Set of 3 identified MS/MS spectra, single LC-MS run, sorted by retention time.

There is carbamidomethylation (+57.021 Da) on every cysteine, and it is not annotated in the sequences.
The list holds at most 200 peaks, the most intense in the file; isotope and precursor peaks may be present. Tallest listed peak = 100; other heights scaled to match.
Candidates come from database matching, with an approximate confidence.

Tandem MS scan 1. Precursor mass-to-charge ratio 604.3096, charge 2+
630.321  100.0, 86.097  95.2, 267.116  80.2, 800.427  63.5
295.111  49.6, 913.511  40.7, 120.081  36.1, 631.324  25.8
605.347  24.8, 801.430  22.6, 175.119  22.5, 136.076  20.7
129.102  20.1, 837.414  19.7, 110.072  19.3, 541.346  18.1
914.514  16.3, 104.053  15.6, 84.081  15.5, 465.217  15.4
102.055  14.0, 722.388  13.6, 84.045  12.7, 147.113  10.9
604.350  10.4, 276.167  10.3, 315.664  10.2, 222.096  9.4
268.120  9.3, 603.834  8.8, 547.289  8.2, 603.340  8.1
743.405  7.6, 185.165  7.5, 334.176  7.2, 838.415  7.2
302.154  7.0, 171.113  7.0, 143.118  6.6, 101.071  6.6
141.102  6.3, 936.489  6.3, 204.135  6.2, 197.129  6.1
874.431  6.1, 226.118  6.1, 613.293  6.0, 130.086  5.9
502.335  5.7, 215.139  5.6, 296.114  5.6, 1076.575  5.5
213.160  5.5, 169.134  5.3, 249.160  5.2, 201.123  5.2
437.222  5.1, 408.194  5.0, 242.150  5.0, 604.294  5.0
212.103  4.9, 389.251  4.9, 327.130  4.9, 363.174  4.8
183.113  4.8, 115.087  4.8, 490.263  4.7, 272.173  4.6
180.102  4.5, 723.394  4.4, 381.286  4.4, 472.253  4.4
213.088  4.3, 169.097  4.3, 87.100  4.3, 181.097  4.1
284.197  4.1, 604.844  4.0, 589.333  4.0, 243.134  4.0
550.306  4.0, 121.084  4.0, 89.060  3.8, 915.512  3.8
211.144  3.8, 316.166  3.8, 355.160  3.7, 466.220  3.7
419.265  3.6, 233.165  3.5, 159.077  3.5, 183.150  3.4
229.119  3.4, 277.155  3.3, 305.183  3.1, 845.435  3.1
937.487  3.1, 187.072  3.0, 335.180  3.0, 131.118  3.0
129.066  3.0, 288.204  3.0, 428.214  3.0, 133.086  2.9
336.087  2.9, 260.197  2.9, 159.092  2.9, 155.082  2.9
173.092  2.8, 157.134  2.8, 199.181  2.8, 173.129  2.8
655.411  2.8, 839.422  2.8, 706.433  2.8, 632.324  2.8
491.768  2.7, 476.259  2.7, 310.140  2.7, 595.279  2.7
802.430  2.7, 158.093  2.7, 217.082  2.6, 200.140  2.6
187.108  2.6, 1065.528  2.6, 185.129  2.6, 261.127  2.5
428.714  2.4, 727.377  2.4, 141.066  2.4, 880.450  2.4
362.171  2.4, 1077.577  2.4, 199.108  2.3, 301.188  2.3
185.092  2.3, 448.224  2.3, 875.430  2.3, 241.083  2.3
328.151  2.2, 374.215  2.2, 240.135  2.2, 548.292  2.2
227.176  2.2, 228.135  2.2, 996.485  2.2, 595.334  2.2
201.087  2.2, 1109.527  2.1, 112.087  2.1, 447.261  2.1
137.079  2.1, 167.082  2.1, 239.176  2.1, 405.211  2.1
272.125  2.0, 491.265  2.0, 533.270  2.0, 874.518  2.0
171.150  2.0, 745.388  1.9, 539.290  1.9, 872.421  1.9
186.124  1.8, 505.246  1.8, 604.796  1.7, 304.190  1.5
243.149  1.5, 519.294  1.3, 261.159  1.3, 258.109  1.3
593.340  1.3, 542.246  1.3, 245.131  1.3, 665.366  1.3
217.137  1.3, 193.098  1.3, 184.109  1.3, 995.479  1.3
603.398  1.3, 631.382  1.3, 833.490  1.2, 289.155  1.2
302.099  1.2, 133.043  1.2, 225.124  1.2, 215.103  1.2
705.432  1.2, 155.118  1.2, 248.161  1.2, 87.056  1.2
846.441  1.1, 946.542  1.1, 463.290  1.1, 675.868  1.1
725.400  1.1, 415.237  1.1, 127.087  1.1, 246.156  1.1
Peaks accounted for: 175.119 [y1], 276.167 [y2], 405.211 [y3], 533.270 [y4], 630.321 [y5], 315.664 [y5++], 743.405 [y6], 800.427 [y7], 913.511 [y8], 1076.575 [y9], 295.111 [b2], 408.194 [b3], 465.217 [b4], 158.093 [y1-NH3], 613.293 [y5-NH3], 725.400 [y6-H2O], 267.116 [a2], 437.222 [a4], 143.118 [internal IG-CO], 171.113 [internal IG], 183.150 [internal IP-CO], 211.144 [internal IP], 226.118 [internal PQ], 249.160 [internal YI-CO], 258.109 [internal QE], 277.155 [internal YI], 284.197 [internal IGI], 334.176 [internal YIG], 355.160 [internal PQE], 447.261 [internal YIGI], 84.045 [imm. E-H2O], 86.097 [imm. L/I], 101.071 [imm. Q], 102.055 [imm. E], 104.053 [imm. M], 112.087 [imm. R-NH3], 136.076 [imm. Y], 87.100 [imm. L/I iso1], 137.079 [imm. Y iso1], 268.120 [a2 iso1], 296.114 [b2 iso1], 316.166 [y5++ iso1], 335.180 [internal YIG iso1], 466.220 [b4 iso1], 631.324 [y5 iso1], 632.324 [y5 iso2], 801.430 [y7 iso1], 802.430 [y7 iso2], 914.514 [y8 iso1], 915.512 [y8 iso2], 1077.577 [y9 iso1]
Proposed peptide: MYIGIPQETR (confidence 0.99)
Bond coverage: 9 of 9
Protein: NAD(P) transhydrogenase subunit alpha part 1 (pntAa3, Q0K718)
Position in protein: 1-10
Order not fixed by the main ion series: none

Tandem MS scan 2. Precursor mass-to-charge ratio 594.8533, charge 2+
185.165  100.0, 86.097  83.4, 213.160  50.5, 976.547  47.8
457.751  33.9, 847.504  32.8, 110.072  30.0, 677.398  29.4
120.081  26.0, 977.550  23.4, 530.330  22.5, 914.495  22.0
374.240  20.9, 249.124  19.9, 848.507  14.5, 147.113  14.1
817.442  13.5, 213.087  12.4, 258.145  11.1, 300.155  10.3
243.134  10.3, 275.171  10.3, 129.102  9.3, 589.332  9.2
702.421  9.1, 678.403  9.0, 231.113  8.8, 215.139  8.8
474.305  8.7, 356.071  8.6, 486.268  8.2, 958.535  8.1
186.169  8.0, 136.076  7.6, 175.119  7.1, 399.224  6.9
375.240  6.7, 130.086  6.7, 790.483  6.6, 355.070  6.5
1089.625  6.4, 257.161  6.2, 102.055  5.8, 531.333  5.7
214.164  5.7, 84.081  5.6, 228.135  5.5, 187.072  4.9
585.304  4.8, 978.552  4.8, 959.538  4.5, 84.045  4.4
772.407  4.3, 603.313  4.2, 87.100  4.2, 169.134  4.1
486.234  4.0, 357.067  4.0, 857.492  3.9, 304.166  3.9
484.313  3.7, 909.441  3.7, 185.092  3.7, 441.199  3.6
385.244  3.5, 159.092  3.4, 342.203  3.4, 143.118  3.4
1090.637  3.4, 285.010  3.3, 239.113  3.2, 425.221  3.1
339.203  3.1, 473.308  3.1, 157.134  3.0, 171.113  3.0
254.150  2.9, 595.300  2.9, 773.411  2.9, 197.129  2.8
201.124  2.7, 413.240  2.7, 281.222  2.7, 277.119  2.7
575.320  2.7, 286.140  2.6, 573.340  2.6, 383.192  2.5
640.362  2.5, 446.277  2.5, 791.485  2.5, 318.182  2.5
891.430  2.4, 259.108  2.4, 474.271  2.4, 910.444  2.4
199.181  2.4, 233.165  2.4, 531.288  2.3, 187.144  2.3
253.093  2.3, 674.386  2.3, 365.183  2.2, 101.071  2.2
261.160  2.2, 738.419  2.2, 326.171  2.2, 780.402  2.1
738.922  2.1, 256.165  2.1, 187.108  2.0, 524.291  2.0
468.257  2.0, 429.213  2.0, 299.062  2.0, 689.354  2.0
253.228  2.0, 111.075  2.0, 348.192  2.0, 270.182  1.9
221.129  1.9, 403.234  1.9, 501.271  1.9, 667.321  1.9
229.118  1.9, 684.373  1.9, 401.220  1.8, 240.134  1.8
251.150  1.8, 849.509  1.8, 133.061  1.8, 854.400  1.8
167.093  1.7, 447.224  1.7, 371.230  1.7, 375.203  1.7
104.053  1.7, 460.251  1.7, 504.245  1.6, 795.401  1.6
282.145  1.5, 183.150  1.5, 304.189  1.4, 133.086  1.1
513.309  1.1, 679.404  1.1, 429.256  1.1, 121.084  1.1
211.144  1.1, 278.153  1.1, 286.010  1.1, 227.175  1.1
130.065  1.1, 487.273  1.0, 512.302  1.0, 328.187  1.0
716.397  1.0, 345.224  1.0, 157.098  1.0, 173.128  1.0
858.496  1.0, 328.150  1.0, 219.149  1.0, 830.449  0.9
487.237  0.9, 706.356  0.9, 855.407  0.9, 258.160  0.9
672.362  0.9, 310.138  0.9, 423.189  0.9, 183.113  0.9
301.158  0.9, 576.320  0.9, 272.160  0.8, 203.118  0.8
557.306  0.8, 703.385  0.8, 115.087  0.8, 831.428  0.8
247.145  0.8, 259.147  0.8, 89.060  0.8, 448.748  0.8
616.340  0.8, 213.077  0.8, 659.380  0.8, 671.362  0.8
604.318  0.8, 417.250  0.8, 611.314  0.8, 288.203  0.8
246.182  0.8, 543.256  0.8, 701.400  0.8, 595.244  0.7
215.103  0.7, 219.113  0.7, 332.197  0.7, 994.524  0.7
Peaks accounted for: 147.113 [y1], 275.171 [y2], 374.240 [y3], 473.308 [y4], 530.330 [y5], 677.398 [y6], 339.203 [y6++], 790.483 [y7], 847.504 [y8], 976.547 [y9], 1089.625 [y10], 213.160 [b2], 342.203 [b3], 399.224 [b4], 659.380 [b6], 716.397 [b7], 129.102 [y1-H2O], 130.086 [y1-NH3], 257.161 [y2-H2O], 258.145 [y2-NH3], 513.309 [y5-NH3], 958.535 [y9-H2O], 185.165 [a2], 371.230 [a4], 143.118 [internal GL-CO], 157.098 [internal GV], 171.113 [internal GL], 187.072 [internal EG], 215.139 [internal LE-CO], 228.135 [internal VQ], 233.165 [internal LF-CO], 243.134 [internal LE], 256.165 [internal GVV], 261.160 [internal LF], 282.145 [internal LEG-H2O], 300.155 [internal LEG], 304.166 [internal FGV], 318.182 [internal GLF], 375.203 [internal GLFG], 403.234 [internal FGVV], 413.240 [internal LEGL], 417.250 [internal LFGV], 447.224 [internal EGLF], 84.045 [imm. E-H2O], 84.081 [imm. K-NH3], 86.097 [imm. L/I], 101.071 [imm. Q], 102.055 [imm. E], 120.081 [imm. F], 87.100 [imm. L/I iso1], 121.084 [imm. F iso1], 186.169 [a2 iso1], 214.164 [b2 iso1], 259.147 [y2-NH3 iso1], 301.158 [internal LEG iso1], 375.240 [y3 iso1], 531.333 [y5 iso1], 678.403 [y6 iso1], 679.404 [y6 iso2], 791.485 [y7 iso1], 848.507 [y8 iso1], 849.509 [y8 iso2], 959.538 [y9-H2O iso1], 977.550 [y9 iso1], 978.552 [y9 iso2], 1090.637 [y10 iso1]
Proposed peptide: VLEGLFGVVQK (confidence 0.99)
Bond coverage: 10 of 10
Protein: oligopeptidase A (dcp, Q0KBW6)
Position in protein: 372-382
Order not fixed by the main ion series: none
Probably co-isolated: EFPDLDVSLR/2 at m/z 595.81, with 175.119 [y1], 277.119 [b2], 288.203 [y2], 474.305 [y4], 589.332 [y5], 817.442 [y7], 914.495 [y8]

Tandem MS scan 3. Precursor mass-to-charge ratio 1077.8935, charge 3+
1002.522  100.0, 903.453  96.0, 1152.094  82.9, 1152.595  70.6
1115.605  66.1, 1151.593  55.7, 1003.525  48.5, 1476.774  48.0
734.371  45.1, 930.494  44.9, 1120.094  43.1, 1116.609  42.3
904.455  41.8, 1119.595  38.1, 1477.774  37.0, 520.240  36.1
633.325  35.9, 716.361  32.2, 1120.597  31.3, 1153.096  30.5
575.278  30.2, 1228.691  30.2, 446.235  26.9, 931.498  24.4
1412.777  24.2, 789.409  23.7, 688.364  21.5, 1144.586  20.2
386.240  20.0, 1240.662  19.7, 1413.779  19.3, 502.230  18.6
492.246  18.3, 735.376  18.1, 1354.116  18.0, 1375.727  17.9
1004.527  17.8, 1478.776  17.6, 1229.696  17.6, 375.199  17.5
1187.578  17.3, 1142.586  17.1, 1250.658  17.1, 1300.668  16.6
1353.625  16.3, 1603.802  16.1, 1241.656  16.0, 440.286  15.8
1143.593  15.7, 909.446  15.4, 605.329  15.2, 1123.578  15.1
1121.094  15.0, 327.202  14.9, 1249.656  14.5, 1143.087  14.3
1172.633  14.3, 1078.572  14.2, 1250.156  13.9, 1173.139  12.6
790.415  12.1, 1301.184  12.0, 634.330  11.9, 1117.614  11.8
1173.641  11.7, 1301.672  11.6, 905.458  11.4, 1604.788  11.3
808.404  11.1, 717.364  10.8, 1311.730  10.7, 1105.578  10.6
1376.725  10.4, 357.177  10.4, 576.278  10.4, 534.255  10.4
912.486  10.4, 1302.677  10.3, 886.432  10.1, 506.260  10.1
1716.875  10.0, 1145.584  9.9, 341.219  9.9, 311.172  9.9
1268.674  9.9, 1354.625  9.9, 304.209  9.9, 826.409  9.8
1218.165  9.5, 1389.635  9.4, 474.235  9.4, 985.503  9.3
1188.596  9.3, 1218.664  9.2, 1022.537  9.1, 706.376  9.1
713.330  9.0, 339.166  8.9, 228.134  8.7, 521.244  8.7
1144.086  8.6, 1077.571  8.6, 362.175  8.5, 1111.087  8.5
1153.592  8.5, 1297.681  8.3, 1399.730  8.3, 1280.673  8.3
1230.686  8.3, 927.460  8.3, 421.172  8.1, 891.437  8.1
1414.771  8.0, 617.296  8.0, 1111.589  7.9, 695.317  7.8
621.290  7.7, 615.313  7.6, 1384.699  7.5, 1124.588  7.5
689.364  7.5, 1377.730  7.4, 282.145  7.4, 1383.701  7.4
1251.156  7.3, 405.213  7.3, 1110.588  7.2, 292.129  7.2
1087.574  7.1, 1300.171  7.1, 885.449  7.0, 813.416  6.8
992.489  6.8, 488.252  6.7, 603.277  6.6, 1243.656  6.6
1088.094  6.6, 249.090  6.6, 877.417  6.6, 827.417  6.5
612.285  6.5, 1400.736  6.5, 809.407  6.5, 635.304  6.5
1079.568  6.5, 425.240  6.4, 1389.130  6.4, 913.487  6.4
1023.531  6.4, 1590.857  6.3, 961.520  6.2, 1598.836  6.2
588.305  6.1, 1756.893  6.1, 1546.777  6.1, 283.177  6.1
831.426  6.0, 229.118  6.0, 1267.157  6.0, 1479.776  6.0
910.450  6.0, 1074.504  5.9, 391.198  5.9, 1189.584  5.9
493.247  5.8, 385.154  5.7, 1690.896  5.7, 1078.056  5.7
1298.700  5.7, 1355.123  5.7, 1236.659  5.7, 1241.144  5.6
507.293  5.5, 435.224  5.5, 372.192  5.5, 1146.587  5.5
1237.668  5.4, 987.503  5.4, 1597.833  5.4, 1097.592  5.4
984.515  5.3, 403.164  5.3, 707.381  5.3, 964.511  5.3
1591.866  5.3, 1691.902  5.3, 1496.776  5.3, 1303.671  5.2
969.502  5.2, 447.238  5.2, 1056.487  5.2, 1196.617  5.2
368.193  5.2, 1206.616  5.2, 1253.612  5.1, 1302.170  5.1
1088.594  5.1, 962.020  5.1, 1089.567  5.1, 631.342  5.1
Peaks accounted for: 375.199 [y3], 446.235 [y4], 575.278 [y5], 688.364 [y6], 789.409 [y7], 903.453 [y8], 1002.522 [y9], 1115.605 [y10], 1228.691 [y11], 1375.727 [y12], 1476.774 [y13], 1690.896 [y15], 1151.593 [y22++], 1249.656 [y24++], 1300.171 [y25++], 229.118 [b2], 357.177 [b4], 520.240 [b5], 633.325 [b6], 734.371 [b7], 831.426 [b8], 930.494 [b9], 1240.662 [b13], 1297.681 [b14], 885.449 [y8-H2O], 886.432 [y8-NH3], 984.515 [y9-H2O], 985.503 [y9-NH3], 1097.592 [y10-H2O], 1311.730 [y12-CH4SO], 1412.777 [y13-CH4SO], 987.503 [y18-H2O++], 1119.595 [y22-CH4SO++], 1142.586 [y22-H2O++], 1241.144 [y24-NH3++], 282.145 [b3-H2O], 339.166 [b4-H2O], 502.230 [b5-H2O], 615.313 [b6-H2O], 716.361 [b7-H2O], 813.416 [b8-H2O], 912.486 [b9-H2O], 1123.578 [b12-H2O], 1477.774 [b16-CH4SO], 1691.902 [b18-CH4SO], 492.246 [a5], 605.329 [a6], 706.376 [a7], 228.134 [internal VAG], 249.090 [internal M[Oxidation]T], 292.129 [internal AGY], 311.172 [internal VPGG], 327.202 [internal LVN], 362.175 [internal M[Oxidation]TI], 368.193 [internal PGGVG], 391.198 [internal VAGY], 403.164 [internal GPM[Oxidation]T], 405.213 [internal AGYI], 435.224 [internal GYIT], 440.286 [internal LLVN], 507.293 [internal PVPGGV], 447.238 [y4 iso1], 493.247 [a5 iso1], 521.244 [b5 iso1], 576.278 [y5 iso1], 634.330 [b6 iso1], 689.364 [y6 iso1], 707.381 [a7 iso1], 717.364 [b7-H2O iso1], 735.376 [b7 iso1], 790.415 [y7 iso1], 904.455 [y8 iso1], 905.458 [y8 iso2], 913.487 [b9-H2O iso1], 931.498 [b9 iso1], 1003.525 [y9 iso1], 1004.527 [y9 iso2], 1116.609 [y10 iso1], 1117.614 [y10 iso2], 1120.094 [y22-CH4SO++ iso1], 1120.597 [y22-CH4SO++ iso2], 1121.094 [y22-CH4SO++ iso3], 1124.588 [b12-H2O iso1], 1143.087 [y22-H2O++ iso1], 1143.593 [y22-H2O++ iso2], 1144.086 [y22-H2O++ iso3], 1152.094 [y22++ iso1], 1152.595 [y22++ iso2], 1153.096 [y22++ iso3], 1229.696 [y11 iso1], 1241.656 [b13 iso1], 1250.156 [y24++ iso1], 1250.658 [y24++ iso2], 1251.156 [y24++ iso3], 1300.668 [y25++ iso1], 1376.725 [y12 iso1], 1377.730 [y12 iso2], 1413.779 [y13-CH4SO iso1], 1414.771 [y13-CH4SO iso2], 1478.776 [b16-CH4SO iso1], 1479.776 [b16-CH4SO iso2]
Proposed peptide: EVAGYITPVPGGVGPM[Oxidation]TITM[Oxidation]LLVNTLEAAER (confidence 0.99)
Bond coverage: 21 of 30
Protein: Bifunctional protein FolD (folD, Q0KBW5)
Position in protein: 250-280
Order not fixed by the main ion series: E1-V2, A3-G4, P10-V13, P15-M16, T17-I18, A29-R31

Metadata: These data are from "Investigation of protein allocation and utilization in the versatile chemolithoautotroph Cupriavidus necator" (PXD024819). Source organism: Cupriavidus necator H16. Sample conditions: strain: H16 (DSM 428); genome: GCA_000009285.2; material: whole cells; setting: chemostat steady state; medium: minimal medium, ammonium limitation (fructose carbon source); dilution rate: 0.25 per hour. Protease: trypsin. Note that the data were acquired on Q Exactive HF with HCD fragmentation.